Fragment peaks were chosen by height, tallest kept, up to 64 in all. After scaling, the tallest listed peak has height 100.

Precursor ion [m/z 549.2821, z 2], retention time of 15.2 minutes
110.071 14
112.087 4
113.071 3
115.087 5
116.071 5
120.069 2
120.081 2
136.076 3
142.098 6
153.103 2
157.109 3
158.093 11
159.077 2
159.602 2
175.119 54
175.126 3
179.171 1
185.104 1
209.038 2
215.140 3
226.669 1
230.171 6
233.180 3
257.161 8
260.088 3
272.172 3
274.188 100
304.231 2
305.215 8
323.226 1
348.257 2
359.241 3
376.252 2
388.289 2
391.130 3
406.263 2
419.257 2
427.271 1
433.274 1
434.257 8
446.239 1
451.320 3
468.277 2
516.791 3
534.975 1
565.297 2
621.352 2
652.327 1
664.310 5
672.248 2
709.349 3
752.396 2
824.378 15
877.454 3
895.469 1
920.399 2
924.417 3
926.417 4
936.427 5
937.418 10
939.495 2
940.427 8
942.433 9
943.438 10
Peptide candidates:
  [TMTpro]-EMSGDVR [0.99]
Precursor error: -1.0 ppm
Bond coverage: 6 of 6
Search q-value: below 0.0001
Protein match: Annexin A6 (ANXA6, P08133)
Location: 581-587
Peak identities:
110.071 14 ?
112.087 4 immonium R-NH3
113.071 3 ?
115.087 5 ?
116.071 5 ?
120.069 2 ?
120.081 2 ?
136.076 3 ?
142.098 6 ?
153.103 2 ?
157.109 3 y1-H2O
158.093 11 y1-NH3
159.077 2 ?
159.602 2 ?
175.119 54 y1
175.126 3 ?
179.171 1 ?
185.104 1 ?
209.038 2 ?
215.140 3 ?
226.669 1 ?
230.171 6 ?
233.180 3 ?
257.161 8 y2-NH3
260.088 3 int(SGD)
272.172 3 ?
274.188 100 y2
304.231 2 ?
305.215 8 tag ion
323.226 1 ?
348.257 2 ?
359.241 3 ?
376.252 2 ?
388.289 2 ?
391.130 3 int(MSGD)
406.263 2 a1
419.257 2 ?
427.271 1 ?
433.274 1 ?
434.257 8 b1
446.239 1 y4
451.320 3 ?
468.277 2 ?
516.791 3 ?
534.975 1 ?
565.297 2 b2
621.352 2 ?
652.327 1 b3
664.310 5 y6
672.248 2 ?
709.349 3 b4
752.396 2 ?
824.378 15 b5
877.454 3 ?
895.469 1 ?
920.399 2 ?
924.417 3 ?
926.417 4 ?
936.427 5 ?
937.418 10 ?
939.495 2 ?
940.427 8 ?
942.433 9 ?
943.438 10 ?

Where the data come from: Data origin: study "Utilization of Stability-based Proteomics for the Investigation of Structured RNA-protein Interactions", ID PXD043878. The origin of the sample is Homo sapiens. Experimental condition: strain: LNCaP; material: nuclear lysate. The peptides come from proteins digested with trypsin. Acquisition: HCD on Orbitrap Exploris 480.